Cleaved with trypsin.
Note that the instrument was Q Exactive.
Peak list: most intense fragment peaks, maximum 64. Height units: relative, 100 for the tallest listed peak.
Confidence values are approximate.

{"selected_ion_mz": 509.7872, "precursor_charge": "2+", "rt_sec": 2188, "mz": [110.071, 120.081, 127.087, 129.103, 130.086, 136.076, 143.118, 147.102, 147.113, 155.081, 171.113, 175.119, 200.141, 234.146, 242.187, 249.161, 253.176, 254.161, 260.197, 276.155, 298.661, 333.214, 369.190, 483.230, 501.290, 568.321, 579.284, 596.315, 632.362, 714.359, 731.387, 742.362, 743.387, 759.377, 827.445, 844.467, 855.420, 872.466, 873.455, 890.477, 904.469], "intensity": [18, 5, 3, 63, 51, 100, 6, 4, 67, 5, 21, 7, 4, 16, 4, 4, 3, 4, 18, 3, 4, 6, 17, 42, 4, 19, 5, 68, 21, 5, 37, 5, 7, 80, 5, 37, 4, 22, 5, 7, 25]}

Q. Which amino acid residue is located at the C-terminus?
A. Lysine, symbol K.

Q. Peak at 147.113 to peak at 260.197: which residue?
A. The two peaks differ by 113.084; this matches leucine or isoleucine (L/I), residue mass 113.084.

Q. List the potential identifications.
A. RPDNLYLK, probability 99%

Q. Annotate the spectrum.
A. y1 = 147.113, y2 = 260.197, b2 = 254.161, b3 = 369.190, b4 = 483.230, b5 = 596.315, b5 2+ = 298.661, b6 = 759.377, b7 = 872.466, y1-H2O = 129.103, y1-NH3 = 130.086, y2-H2O = 242.187, b5-NH3 = 579.284, a5 = 568.321, a6 = 731.387, a7 = 844.467, immonium Y = 136.076

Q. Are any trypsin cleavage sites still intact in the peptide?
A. Missed cleavages: none.

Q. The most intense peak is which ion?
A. The peak at m/z 136.076 is assigned to immonium Y, which represents the immonium ion of tyrosine.

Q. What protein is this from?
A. Uncharacterized protein (A0A3Q7HBY1), residues 80 to 87 (not unique: other genes encoding it, 1).